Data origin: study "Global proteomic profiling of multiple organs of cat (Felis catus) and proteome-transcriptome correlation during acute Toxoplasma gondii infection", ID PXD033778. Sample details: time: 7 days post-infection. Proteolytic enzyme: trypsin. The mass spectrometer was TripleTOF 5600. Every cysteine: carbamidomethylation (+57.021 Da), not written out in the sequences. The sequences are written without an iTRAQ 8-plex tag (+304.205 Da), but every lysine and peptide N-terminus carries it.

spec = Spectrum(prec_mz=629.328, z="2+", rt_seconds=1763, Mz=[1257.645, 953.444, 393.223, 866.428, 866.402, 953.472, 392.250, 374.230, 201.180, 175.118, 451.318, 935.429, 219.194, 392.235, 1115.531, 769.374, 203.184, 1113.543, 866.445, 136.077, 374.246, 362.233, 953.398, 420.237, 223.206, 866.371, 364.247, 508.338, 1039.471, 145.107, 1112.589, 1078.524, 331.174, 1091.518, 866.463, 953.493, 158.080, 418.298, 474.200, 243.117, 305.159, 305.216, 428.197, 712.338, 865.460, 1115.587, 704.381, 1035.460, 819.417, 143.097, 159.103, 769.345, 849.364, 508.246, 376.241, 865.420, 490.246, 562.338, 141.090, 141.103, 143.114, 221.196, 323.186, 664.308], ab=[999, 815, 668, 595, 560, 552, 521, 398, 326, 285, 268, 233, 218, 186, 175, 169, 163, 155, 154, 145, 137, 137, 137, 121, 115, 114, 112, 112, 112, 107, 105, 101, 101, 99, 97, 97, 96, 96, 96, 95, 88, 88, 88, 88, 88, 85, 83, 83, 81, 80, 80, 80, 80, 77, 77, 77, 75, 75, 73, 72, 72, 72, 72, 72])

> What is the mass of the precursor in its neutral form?
It comes to 1256.641 Da, via (m/z − 1.00728) × 2.

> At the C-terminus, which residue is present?
Arginine, symbol R.

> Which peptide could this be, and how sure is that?
SPGGFDAFR [very high]

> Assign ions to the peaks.
1257.645 precursor | 393.223 y3 | 866.428 y8 | 392.250 b1 | 175.118 y1 | 769.374 y7 | 364.247 a1 | 474.200 int(PGGFD) | 305.159 y2-17 | 712.338 y6 | 508.246 y4 | 865.420 b6 | 490.246 y4-18